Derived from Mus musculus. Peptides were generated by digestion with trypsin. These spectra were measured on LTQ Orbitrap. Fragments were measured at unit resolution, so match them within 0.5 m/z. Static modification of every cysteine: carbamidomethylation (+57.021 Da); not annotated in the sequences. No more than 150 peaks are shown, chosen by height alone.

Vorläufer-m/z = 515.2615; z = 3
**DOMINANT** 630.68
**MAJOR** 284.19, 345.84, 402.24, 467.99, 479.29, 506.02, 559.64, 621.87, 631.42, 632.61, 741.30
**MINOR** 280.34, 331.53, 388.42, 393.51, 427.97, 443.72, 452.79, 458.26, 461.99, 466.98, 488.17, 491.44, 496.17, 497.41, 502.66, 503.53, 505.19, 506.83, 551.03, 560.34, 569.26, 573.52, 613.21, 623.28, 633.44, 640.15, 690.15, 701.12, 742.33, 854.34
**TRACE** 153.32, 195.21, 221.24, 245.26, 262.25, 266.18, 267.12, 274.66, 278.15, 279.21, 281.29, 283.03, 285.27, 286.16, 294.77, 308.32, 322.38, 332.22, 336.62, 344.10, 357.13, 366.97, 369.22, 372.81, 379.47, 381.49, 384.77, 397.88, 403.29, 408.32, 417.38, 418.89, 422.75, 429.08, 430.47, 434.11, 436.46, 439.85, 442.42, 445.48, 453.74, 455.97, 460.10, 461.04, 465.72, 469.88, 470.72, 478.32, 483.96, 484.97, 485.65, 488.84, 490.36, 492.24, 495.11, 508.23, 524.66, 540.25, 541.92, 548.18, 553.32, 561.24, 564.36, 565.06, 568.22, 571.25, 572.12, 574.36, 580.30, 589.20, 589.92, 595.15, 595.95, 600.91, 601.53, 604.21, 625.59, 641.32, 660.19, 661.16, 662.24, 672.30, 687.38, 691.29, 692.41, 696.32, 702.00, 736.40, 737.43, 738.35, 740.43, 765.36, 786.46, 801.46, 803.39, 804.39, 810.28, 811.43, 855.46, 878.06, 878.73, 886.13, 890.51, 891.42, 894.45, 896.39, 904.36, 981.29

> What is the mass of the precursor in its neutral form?
1542.763 Da, obtained as 3 × (m/z − 1.00728).

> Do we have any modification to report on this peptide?
Affirmative: a heavy SILAC label on K15.

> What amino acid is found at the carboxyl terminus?
Lysine, K.

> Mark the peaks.
284.19 = y2, 345.84 = b7²⁺, 366.97 = b4, 402.24 = b8²⁺, 452.79 = b9²⁺, 467.99 = y13³⁺, 479.29 = b10-H2O²⁺, 488.17 = b10²⁺, 524.66 = y10²⁺, 569.26 = y5, 573.52 = b12²⁺, 621.87 = b13-H2O²⁺, 630.68 = b13²⁺, 640.15 = y6, 641.32 = y6 13C, 690.15 = b7, 691.29 = b7 13C, 696.32 = b14²⁺, 701.12 = y13²⁺, 741.30 = y7, 742.33 = y7 13C, 803.39 = b8, 804.39 = b8 13C, 854.34 = y8, 855.46 = y8 13C, 904.36 = b9

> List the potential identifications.
AAHSEGHITAGLDMK(+6) (prob. 0.99)

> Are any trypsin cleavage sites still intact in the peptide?
None were missed.